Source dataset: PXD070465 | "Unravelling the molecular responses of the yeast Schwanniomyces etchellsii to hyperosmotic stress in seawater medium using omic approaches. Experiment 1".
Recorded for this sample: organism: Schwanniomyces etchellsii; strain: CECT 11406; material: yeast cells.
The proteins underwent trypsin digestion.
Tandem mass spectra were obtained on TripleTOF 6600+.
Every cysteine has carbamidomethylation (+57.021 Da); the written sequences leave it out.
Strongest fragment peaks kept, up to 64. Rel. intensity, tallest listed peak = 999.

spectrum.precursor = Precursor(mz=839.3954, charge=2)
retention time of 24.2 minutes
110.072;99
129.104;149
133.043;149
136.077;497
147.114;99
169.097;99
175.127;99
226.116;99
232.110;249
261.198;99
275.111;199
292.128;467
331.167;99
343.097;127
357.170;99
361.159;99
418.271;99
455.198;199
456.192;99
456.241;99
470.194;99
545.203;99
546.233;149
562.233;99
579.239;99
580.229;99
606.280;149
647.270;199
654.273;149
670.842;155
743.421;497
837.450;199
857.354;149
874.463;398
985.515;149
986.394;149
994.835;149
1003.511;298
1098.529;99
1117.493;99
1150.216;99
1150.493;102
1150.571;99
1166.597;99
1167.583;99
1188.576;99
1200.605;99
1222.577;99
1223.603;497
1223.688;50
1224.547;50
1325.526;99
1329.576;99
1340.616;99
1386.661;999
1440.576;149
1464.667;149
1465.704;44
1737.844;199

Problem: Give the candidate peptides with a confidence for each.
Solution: YQYGYEMPVESLAK (prob. 0.99)

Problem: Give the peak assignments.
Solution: y1-H2O = 129.10 | imm(Y) = 136.08 | y1 = 147.11 | b2 = 292.13 | y4 = 418.27 | b3 = 455.20 | y7 = 743.42 | y8 = 874.46 | y9-H2O = 985.52 | y9 = 1003.51 | y10 = 1166.60 | y11 = 1223.60 | y12 = 1386.66